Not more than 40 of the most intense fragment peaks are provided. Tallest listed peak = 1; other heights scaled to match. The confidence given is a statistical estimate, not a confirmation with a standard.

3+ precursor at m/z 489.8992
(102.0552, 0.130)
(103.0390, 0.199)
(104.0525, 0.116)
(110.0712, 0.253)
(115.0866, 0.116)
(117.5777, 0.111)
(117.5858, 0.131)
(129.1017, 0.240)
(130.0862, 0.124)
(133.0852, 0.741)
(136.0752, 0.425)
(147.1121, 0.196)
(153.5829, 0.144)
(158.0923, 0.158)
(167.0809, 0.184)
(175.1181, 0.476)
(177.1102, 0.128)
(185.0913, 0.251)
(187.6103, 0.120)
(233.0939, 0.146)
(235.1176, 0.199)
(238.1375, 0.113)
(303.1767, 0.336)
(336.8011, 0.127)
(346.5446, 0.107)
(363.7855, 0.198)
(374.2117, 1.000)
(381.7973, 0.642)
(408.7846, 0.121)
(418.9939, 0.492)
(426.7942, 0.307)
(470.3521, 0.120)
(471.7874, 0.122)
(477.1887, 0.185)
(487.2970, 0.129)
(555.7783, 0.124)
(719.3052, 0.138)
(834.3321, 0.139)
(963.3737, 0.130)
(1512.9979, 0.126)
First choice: EMPHLEDEIAAGR (0.90)
Calculated mass: 1466.6824 Da | Precursor mass error: -4.5 ppm | Explained intensity: 34% | Backbone bonds with an ion: 5 of 12 | Organism: Nitrospira moscoviensis | Order taken from the database: E1-P3, H4-E8, A11-G12
What each peak is: y4 = 374.21, y1 = 175.12, y3 = 303.18, immonium H = 110.07, b4-H2O = 477.19, y1-NH3 = 158.09, a2 = 233.09, a1 = 102.06, y5 = 487.30, y10 2+ = 555.78, y4 2+ = 187.61, immonium M = 104.05

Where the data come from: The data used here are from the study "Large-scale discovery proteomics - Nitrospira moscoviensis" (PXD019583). Biological source: Nitrospira moscoviensis. Recorded for this sample: run type: fraction series; strain: M-1; genome: NZ_CP011801.1; material: cells; medium: NOB mineral salts medium with nitrite; setting: membrane bioreactor, steady state; extract: soluble protein fraction, high pH reversed-phase fractionated; fraction: high pH fraction 2. The protease used was trypsin. MS instrument: Q Exactive.